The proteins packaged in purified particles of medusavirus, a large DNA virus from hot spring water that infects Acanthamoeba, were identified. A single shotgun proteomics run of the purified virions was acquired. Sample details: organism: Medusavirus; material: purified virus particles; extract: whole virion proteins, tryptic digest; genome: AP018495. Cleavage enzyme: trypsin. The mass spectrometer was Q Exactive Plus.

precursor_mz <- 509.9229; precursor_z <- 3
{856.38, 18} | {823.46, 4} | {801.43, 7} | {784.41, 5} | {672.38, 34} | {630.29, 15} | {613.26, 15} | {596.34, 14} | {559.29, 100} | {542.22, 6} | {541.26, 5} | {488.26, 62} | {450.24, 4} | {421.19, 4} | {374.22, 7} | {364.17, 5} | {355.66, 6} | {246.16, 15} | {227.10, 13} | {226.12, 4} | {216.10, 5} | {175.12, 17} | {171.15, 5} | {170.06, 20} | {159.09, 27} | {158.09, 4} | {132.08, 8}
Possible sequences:
#1 WEKDAPELANQAR, probability 0.99
Precursor error: -0.6 ppm; Matched intensity: 83%; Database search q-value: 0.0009; Precursor neutral mass: 1526.747 Da; Residues the ladder does not order: W1-A5
Assigned peaks:
{856.38, 18} b_7 | {823.46, 4} n/a | {801.43, 7} y_7 | {784.41, 5} y_7-17 | {672.38, 34} y_6 | {630.29, 15} b_5 | {613.26, 15} b_5-17 | {596.34, 14} n/a | {559.29, 100} y_5 | {542.22, 6} b_4-17 | {541.26, 5} n/a | {488.26, 62} y_4 | {450.24, 4} n/a | {421.19, 4} n/a | {374.22, 7} y_3 | {364.17, 5} b_6^2 | {355.66, 6} b_6-17^2 | {246.16, 15} y_2 | {227.10, 13} internal PE | {226.12, 4} n/a | {216.10, 5} n/a | {175.12, 17} y_1 | {171.15, 5} n/a | {170.06, 20} n/a | {159.09, 27} immonium W | {158.09, 4} y_1-17 | {132.08, 8} n/a